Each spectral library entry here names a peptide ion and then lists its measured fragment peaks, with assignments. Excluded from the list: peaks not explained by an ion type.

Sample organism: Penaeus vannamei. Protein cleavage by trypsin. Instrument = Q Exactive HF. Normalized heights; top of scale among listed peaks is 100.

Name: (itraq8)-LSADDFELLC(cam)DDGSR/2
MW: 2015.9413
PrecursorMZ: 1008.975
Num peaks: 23
158.0919 8 y1-NH3
175.1187 29 y1
305.2087 31 intact tag
319.1715 100 y3
390.2982 11 a1
418.2935 61 b1
434.1978 40 y4
487.3138 9 b2-H2O
505.3267 12 b2
549.2227 5 y5
691.3898 14 b4
709.2551 8 y6
806.4215 17 b5
822.3354 7 y7
935.4226 13 y8
1000.4742 6 parent-NH3^2+
1082.5243 12 b7
1195.6005 7 b8
1211.5352 20 y10
1326.5552 14 y11
1441.6021 5 y12
1512.6096 6 y13
1599.6555 20 y14
Confidence in the match: 99%

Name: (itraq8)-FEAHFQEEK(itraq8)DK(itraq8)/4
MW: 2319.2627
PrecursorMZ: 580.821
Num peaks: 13
102.0552 11 immonium E
110.0714 100 immonium H
395.2120 30 b4^2+
451.3150 60 y1
452.2790 10 b1
555.3499 11 y4-H2O^2+
566.3500 16 y2
628.8668 10 y5^2+
652.3581 43 b3
684.3860 11 y6-NH3^2+
692.8987 10 y6^2+
766.4366 16 y7^2+
789.4205 10 b4
Confidence in the match: 99%